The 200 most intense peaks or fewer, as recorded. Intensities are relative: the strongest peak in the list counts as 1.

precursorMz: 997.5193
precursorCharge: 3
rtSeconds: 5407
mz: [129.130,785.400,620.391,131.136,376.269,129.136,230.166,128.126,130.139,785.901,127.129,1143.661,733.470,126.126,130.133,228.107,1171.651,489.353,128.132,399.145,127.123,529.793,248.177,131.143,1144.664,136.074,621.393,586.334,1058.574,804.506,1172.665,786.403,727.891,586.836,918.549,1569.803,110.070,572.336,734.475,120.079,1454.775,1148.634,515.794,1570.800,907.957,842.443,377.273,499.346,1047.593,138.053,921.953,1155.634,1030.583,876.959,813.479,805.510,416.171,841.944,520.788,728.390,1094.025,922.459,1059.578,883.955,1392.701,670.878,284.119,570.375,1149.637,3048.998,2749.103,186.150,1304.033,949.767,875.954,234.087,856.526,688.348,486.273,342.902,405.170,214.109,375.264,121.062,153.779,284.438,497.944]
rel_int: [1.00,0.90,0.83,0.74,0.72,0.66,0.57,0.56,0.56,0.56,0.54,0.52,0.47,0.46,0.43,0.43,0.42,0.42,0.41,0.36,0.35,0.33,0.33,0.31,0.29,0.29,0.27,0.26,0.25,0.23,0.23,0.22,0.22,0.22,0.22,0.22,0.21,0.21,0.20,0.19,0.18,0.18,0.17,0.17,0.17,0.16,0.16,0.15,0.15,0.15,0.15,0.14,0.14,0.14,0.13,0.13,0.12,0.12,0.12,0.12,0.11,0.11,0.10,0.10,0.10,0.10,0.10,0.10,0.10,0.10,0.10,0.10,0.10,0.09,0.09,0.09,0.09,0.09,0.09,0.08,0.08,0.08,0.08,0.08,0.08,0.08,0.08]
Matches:
* [+229.1629]-LRWQASSLPADDLC[+57.0215]TENAIMLK[+229.1629] - very strong
Modified residues: a TMT 6/10/11-plex tag on the N-terminus, carbamidomethylation on C14 and a TMT 6/10/11-plex tag on K22 | Molecular formula: C125[13C]8H218N32[15N]2O39S2 | Calculated monoisotopic mass: 2989.5771 Da | Mass error: -13.7 ppm | Share of listed intensity explained: 81% | Bonds covered: 16 of 21 | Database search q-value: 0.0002 | Protein: Cytoplasmic dynein 1 heavy chain 1 (Dync1h1, Q9JHU4) | Measured neutral mass: 2989.536 Da | Stretches of unproven order: L1-R2, W3-Q4, A5-S6, P9-D11
What each peak is: 126.126 [reporter], 127.123 [reporter], 127.129 [reporter], 128.126 [reporter], 128.132 [reporter], 129.130 [reporter], 129.136 [reporter], 130.133 [reporter], 130.139 [reporter], 131.136 [reporter], 131.143 [reporter], 230.166 [tag ion], 284.119 [int PAD], 376.269 [y1], 377.273 [y1 iso1], 399.145 [int PADD], 416.171 [int TENA], 486.273 [b6^2+], 489.353 [y2], 499.346 [b2], 515.794 [y7-17^2+], 520.788 [b7-18^2+], 529.793 [b7^2+], 586.334 [b8^2+], 586.836 [b8^2+ iso1], 620.391 [y3], 621.393 [y3 iso1], 727.891 [b11^2+], 728.390 [b11^2+ iso1], 733.470 [y4], 734.475 [y4 iso1], 785.400 [b12^2+], 785.901 [b12^2+ iso1], 786.403 [b12^2+ iso2], 804.506 [y5], 805.510 [y5 iso1], 813.479 [b4], 841.944 [b13^2+], 842.443 [b13^2+ iso1], 918.549 [y6], 921.953 [b14^2+], 922.459 [b14^2+ iso1], 1030.583 [a7], 1047.593 [y7], 1058.574 [b7], 1059.578 [b7 iso1], 1094.025 [b17^2+], 1143.661 [a8], 1144.664 [a8 iso1], 1148.634 [y8], 1149.637 [y8 iso1], 1171.651 [b8], 1172.665 [b8 iso1], 1454.775 [b11], 1569.803 [b12], 1570.800 [b12 iso1]

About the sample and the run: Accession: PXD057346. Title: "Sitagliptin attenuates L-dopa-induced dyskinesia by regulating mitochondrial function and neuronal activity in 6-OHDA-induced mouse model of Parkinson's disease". Derived from Mus musculus. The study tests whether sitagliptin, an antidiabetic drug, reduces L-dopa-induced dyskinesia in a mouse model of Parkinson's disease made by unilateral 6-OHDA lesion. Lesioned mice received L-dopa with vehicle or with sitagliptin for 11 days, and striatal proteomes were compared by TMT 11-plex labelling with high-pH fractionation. Sample conditions: run type: fraction series; material: striatum; mixed conditions: vehicle + L-dopa and sitagliptin + L-dopa; fraction: fraction 11. Protein cleavage by trypsin. The spectra come from Orbitrap Exploris 240, and fragmentation was by HCD.